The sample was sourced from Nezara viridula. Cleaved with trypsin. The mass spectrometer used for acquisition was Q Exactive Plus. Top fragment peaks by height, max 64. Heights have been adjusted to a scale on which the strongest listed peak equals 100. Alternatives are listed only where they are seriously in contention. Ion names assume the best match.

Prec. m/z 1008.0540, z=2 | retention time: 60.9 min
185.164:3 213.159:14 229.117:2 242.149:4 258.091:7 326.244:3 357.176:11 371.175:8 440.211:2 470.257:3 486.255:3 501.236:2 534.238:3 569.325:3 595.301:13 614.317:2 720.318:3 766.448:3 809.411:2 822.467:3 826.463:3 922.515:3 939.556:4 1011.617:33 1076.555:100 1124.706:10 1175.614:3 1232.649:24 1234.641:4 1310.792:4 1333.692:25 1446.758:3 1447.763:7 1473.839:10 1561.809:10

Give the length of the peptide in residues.
The peptide is 19 residues long.

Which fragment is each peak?
y10 at 1076.555; y13 at 1333.692; y12 at 1232.649; b2 at 213.159; y5 at 595.301; internal LQD at 357.176; y15 at 1561.809; b9 at 939.556; internal LQ at 242.149; b5 at 569.325; y11 at 1175.614; b8-H2O at 822.467; internal LLQD at 470.257; b3 at 326.244; b7-NH3 at 766.448; b9-NH3 at 922.515; y14 at 1446.758; a2 at 185.164; y7 at 809.411; internal DL at 229.117

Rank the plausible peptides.
VLLQDLTGVPAVVDFAAMR (99%)

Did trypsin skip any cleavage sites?
Missed sites: 0.